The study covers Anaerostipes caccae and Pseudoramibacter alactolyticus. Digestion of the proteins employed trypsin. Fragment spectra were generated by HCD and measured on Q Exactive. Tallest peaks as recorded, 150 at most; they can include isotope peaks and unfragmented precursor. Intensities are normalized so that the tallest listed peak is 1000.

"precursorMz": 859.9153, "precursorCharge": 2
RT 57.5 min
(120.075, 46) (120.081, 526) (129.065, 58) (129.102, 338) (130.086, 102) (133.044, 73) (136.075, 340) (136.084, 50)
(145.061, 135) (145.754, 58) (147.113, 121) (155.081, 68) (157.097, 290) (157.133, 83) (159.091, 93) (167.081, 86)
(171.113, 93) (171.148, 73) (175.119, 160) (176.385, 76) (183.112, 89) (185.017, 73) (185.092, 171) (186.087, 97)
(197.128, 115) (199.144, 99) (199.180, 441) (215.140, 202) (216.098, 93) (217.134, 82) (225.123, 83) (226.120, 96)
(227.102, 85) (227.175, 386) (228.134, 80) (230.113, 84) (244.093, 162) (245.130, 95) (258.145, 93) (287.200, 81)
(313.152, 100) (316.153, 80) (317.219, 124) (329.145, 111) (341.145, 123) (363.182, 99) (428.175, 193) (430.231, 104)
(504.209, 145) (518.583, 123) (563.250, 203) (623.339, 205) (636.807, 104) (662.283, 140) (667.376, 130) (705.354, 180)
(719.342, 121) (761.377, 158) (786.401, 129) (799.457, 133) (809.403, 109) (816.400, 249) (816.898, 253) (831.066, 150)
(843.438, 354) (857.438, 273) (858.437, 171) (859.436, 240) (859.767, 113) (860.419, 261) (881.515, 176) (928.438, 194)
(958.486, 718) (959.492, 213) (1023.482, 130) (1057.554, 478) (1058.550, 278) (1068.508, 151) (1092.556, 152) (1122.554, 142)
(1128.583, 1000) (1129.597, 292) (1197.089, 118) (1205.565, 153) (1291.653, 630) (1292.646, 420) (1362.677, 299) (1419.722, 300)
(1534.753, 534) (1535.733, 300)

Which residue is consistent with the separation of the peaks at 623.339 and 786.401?
The two peaks differ by 163.062; this matches tyrosine (Y), residue mass 163.063.

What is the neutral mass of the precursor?
It comes to 1717.816 Da, via (m/z − 1.00728) × 2.

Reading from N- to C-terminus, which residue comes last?
Arginine, written R.

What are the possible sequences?
SPN(+0.98)GAYAVTAYFIMGR
Match confidence: very strong
Other contenders: n/a

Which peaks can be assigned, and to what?
imm. F: 120.081
internal-GA: 129.065
imm. Y: 136.075
a2: 157.097
b2-H2O: 167.081
internal-AV: 171.113
y1: 175.119
b2: 185.092
internal-N(+0.98)GA: 244.093
internal-PN(+0.98)GA: 341.145
y3: 363.182
b5: 428.175
internal-PN(+0.98)GAY: 504.209
y5: 623.339
b7: 662.283
y6: 786.401
y15++: 816.400
y15++ isotope: 816.898
y7: 857.438
y7 isotope: 858.437
y8: 958.486
y8 isotope: 959.492
y9: 1057.554
y9 isotope: 1058.550
y10: 1128.583
y10 isotope: 1129.597
y11: 1291.653
y11 isotope: 1292.646
y12: 1362.677
y13: 1419.722
y14: 1534.753

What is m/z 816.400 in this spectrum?
That's y15++ at m/z 816.400, in other words the last 15 residues (PNGAYAVTAYFIMGR), charge 2+.

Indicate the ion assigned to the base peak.
m/z 1128.583 is assigned as y10, that is, the last 10 residues (AVTAYFIMGR), charge 1+.